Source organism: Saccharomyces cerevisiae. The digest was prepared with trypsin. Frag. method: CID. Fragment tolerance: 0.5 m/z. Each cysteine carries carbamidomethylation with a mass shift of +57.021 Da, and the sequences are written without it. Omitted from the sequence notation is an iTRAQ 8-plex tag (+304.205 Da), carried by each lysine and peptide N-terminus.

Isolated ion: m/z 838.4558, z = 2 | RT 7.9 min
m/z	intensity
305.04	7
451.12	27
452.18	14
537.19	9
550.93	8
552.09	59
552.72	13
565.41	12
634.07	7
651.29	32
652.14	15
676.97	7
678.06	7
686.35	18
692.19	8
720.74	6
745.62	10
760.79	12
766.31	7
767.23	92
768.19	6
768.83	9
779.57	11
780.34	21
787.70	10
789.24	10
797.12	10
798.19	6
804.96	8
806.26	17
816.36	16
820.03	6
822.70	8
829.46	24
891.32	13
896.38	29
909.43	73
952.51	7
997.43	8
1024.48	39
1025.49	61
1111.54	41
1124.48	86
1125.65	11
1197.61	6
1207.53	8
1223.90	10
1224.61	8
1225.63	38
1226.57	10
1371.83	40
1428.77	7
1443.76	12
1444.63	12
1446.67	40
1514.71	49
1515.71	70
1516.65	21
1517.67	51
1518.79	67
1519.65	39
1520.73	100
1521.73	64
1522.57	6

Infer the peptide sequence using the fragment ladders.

For precursor m/z 838.4558 and charge 2+: neutral mass 1674.897 Da.

y ions in order from the C-terminus, measured from water plus a proton (19.018):
y1 451.12: +432.10 = K(+304.21)
y2 552.09: +100.97 = T
y3 651.29: +99.20 = V
y4 780.34: +129.05 = E
y5 909.43: +129.09 = E
y6 1024.48: +115.05 = D
y7 1111.54: +87.06 = S
Remainder from the last y ion to MH+: 564.36 = maybe E + M, or F + L/I, or L/I + M(+15.99), or P + Y, after taking off the terminal +304.21; order not shown

We read the b series from the N-terminus, starting from a proton (1.007):
b2 565.41: +564.40 = maybe E + M, or F + L/I, or L/I + M(+15.99), or P + Y, after taking off the terminal +304.21; order not shown
b4 767.23: +201.82 = maybe A + M, or D + S, or T + T; order not shown
b5 896.38: +129.15 = E
b6 1025.49: +129.11 = E
b7 1124.48: +98.99 = V
b8 1225.63: +101.15 = T
Going from the last b ion to the whole peptide (MH+ minus water): 432.26 = K(+304.21)

Partial sequence: [gap 564.40]SDEEVTK.

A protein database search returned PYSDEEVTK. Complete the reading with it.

(+304.21)-PY accounts for the 564.40 gap (calc. 564.321).
Total: 1674.893 Da calculated, 1674.897 Da from the precursor.

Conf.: confident
Annotated peaks: 451.12 [y1], 552.09 [y2], 651.29 [y3], 780.34 [y4], 909.43 [y5], 1024.48 [y6], 1111.54 [y7], 565.41 [b2], 767.23 [b4], 896.38 [b5], 1025.49 [b6], 1124.48 [b7], 1225.63 [b8], 891.32 [y5-18], 1207.53 [b8-18], 537.19 [a2], 997.43 [a6], 1197.61 [a8], 829.46 [parent-18^2], 768.19 [b4 13C], 1125.65 [b7 13C], 1226.57 [b8 13C]